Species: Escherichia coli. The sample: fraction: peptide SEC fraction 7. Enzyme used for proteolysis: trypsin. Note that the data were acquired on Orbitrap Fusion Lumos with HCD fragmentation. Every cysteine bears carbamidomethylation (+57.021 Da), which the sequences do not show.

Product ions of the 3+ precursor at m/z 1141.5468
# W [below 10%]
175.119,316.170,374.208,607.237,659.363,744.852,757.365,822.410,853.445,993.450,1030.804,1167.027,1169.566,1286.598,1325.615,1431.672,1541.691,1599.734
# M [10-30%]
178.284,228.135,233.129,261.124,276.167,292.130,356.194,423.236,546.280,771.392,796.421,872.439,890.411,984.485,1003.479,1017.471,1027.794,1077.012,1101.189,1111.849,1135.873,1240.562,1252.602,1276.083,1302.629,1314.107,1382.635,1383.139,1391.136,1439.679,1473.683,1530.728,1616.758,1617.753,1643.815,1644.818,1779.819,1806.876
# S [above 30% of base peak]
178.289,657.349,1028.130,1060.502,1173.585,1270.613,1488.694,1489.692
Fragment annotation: y1 at 175.119 | y2 at 276.167 | y3 at 423.236 | y5 at 657.349 | y6 at 771.392 | y7 at 872.439 | y8 at 1003.479 | y9 at 1060.502 | y10 at 1173.585 | y11 at 1302.629 | y12 at 1431.672 | y13 at 1488.694 | y13(2+) at 744.852 | y14 at 1616.758 | y15 at 1779.819 | y15(2+) at 890.411 | y18(2+) at 1077.012 | y23(2+) at 1314.107 | y24(2+) at 1382.635 | b3 at 316.170 | b5 at 546.280 | b6 at 659.363 | b7 at 796.421 | b8 at 853.445 | b9 at 984.485 | b11 at 1169.566 | b12 at 1270.613 | b14 at 1530.728 | b15 at 1643.815 | b15(2+) at 822.410 | b16 at 1806.876 | y14-17 at 1599.734 | b12-18 at 1252.602 | p-17(3+) at 1135.873 | int PY-28 at 233.129 | int PY at 261.124 | int YQ at 292.130 | int PYI at 374.208 | y24(2+)+i at 1383.139 | y13+i at 1489.692 | y14+i at 1617.753 | b15+i at 1644.818
Candidate: MLAMVLHGMQGTPYIYQGEEIGMTNPHFTR, 99%
Mods: none; Elemental formula: C151H232N40O43S4; Theoretical neutral mass: 3421.6080 Da; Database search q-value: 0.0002; Measured neutral mass: 3421.619 Da